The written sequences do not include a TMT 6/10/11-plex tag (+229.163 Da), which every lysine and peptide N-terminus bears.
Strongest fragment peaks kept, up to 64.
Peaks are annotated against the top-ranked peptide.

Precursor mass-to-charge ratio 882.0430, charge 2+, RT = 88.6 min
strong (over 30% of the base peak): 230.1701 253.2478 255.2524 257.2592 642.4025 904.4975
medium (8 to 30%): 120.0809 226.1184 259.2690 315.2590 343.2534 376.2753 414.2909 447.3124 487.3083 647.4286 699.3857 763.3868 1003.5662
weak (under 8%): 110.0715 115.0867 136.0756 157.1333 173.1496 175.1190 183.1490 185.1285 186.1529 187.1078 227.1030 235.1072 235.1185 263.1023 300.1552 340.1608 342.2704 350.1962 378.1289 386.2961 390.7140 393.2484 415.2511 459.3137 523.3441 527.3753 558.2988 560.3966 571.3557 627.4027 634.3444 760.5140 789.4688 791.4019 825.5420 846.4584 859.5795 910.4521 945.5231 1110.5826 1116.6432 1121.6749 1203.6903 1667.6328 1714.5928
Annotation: {"120.0809": "imm. F", "230.1701": "whole tag", "300.1552": "internal ALD", "315.2590": "a1", "343.2534": "b1", "376.2753": "y1", "378.1289": "internal DFD", "386.2961": "a2", "414.2909": "b2", "447.3124": "y2", "527.3753": "b3", "560.3966": "y3", "642.4025": "b4", "647.4286": "y4", "760.5140": "y5", "789.4688": "b5", "859.5795": "y6", "904.4975": "b6", "1003.5662": "b7", "1116.6432": "b8", "1121.6749": "y8", "1203.6903": "b9"}
Putative peptide: IALDFDVLSIAK - high, 99%
PTMs: only the fixed ones | Elemental formula: C77[13C]8H141N15[15N]2O22 | Precursor mass error: +3.9 ppm | Explained intensity: 47% | Taxon: Pisum sativum | Observed mass: 1762.071 Da | Order taken from the database: none

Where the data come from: Species sampled: Lathyrus oleraceus subsp. oleraceus. Sample conditions: material: seed protein isolate. Protein digestion was performed with trypsin. Note that the instrument was Q Exactive.